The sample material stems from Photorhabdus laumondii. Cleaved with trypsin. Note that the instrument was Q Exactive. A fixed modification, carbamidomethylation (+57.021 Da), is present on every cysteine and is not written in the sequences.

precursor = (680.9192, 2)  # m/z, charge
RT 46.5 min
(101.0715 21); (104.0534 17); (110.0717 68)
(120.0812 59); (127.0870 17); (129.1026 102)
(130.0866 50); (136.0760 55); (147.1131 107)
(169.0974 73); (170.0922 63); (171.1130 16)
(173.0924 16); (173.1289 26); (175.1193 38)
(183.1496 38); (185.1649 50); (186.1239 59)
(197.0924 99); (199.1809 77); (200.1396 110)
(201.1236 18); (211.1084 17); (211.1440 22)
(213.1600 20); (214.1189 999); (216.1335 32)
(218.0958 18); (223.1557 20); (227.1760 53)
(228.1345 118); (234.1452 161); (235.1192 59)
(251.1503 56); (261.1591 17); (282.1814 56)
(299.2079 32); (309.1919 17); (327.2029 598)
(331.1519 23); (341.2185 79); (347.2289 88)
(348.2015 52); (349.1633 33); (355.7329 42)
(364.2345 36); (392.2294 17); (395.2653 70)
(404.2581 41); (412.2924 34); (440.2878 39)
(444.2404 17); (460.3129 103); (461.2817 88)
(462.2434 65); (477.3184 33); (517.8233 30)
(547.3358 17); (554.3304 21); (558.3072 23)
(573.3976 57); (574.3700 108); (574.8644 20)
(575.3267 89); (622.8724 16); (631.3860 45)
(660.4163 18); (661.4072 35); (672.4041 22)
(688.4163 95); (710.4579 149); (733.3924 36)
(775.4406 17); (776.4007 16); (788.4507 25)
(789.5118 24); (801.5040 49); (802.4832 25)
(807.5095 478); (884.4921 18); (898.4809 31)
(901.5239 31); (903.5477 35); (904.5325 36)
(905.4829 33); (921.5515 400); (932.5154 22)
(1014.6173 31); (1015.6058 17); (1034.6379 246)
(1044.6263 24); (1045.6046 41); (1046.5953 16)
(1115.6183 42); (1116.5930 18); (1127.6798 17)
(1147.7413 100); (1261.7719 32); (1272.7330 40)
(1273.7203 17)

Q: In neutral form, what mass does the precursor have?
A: Neutral mass: 1359.824 Da; formula: (m/z − 1.00728) × 2.

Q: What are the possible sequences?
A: VNLINPHIILSK
Probability: 0.99
Could also be: nothing close

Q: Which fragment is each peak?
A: imm(H) 110.0717, y1-H2O+ 129.1026, y1-NH3+ 130.0866, y1+ 147.1131, int(LS-CO) 173.1289, a2+ 186.1239, b2-NH3+ 197.0924, int(LI-CO) 199.1809, int(NL-CO) 200.1396, int(LS) 201.1236, b2+ 214.1189, y2-H2O+ 216.1335, int(HI-CO) 223.1557, int(LI) 227.1760, int(NL) 228.1345, y2+ 234.1452, int(PH) 235.1192, int(HI) 251.1503, a3+ 299.2079, b3-H2O+ 309.1919, b3+ 327.2029, int(NLI) 341.2185, y3+ 347.2289, int(PHI) 348.2015, int(NPH) 349.1633, y6++ 355.7329, int(HII) 364.2345, y7++ 404.2581, a4+ 412.2924, b4+ 440.2878, y4+ 460.3129, y8++ 461.2817, int(INPH) 462.2434, int(HIIL) 477.3184, y9++ 517.8233, b5+ 554.3304, y5+ 573.3976, y10++ 574.3700, y10++ isotope 574.8644, y11-NH3++ 622.8724, y11++ 631.3860, int(PHIILS) 661.4072, precursor-NH3++ 672.4041, y6+ 710.4579, b7+ 788.4507, y7+ 807.5095, b8-NH3+ 884.4921, b8+ 901.5239, y8-H2O+ 903.5477, y8-NH3+ 904.5325, y8+ 921.5515, b9+ 1014.6173, b9+ isotope 1015.6058, y9+ 1034.6379, y11+ 1261.7719

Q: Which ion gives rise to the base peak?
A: Ion: b2+. m/z: 214.1189. Corresponds to the first 2 residues (VN), charge 1+.

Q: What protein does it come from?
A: Ribosome-associated translation inhibitor RaiA (raiA, A0A6L9JQZ1), residues 32 to 43.

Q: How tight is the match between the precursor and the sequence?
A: The expected m/z is 680.9192, making the error 0.0 ppm.